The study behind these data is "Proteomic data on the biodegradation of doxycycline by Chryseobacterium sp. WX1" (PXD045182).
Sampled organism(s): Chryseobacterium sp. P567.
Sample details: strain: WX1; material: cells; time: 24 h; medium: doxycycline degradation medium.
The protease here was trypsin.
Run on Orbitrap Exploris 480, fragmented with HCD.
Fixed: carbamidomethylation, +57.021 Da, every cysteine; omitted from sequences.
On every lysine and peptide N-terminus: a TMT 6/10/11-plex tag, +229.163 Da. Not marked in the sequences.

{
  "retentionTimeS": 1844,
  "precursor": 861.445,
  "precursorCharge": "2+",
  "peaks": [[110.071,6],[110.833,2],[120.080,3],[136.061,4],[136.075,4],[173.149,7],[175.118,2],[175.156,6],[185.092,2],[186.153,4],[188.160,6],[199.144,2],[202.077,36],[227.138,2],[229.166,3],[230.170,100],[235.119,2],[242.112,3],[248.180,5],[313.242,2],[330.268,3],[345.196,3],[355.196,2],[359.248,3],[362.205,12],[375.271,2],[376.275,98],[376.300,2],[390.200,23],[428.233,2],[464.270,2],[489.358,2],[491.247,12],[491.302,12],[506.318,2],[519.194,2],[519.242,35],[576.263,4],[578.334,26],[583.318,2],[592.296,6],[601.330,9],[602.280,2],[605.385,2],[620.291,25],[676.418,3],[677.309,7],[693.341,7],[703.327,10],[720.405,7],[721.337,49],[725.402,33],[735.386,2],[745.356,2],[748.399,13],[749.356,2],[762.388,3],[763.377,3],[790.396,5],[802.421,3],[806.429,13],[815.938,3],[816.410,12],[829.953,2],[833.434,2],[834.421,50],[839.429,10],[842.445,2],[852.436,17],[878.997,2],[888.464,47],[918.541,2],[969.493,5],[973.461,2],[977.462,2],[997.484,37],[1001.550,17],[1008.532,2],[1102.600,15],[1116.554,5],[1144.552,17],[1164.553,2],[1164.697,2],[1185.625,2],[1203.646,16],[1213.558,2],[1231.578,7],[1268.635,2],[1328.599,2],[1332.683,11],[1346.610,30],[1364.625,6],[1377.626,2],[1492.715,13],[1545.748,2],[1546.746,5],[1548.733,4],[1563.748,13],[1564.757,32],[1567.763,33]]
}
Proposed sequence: CETTIYFSDK
Match confidence: almost certain, 99%
Share of listed intensity explained: 70% | Bonds covered: 9 of 9 | Source protein: VCBS repeat-containing protein (EU348_09460, A0A411DU47) | Protein positions: 38-47 | Order taken from the database: none
Assigned peaks:
376.275 y1
491.302 y2
578.334 y3
725.402 y4
888.464 y5
1001.550 y6
1102.600 y7
1203.646 y8
1332.683 y9
390.200 b1
519.242 b2
620.291 b3
721.337 b4
834.421 b5
997.484 b6
1144.552 b7
1231.578 b8
1346.610 b9
359.248 y1-NH3
1185.625 y8-H2O
602.280 b3-H2O
703.327 b4-H2O
816.410 b5-H2O
1328.599 b9-H2O
362.205 a1
491.247 a2
592.296 a3
693.341 a4
806.429 a5
969.493 a6
1116.554 a7
852.436 prec-H2O 2+
120.080 imm. F
136.075 imm. Y
230.170 tag ion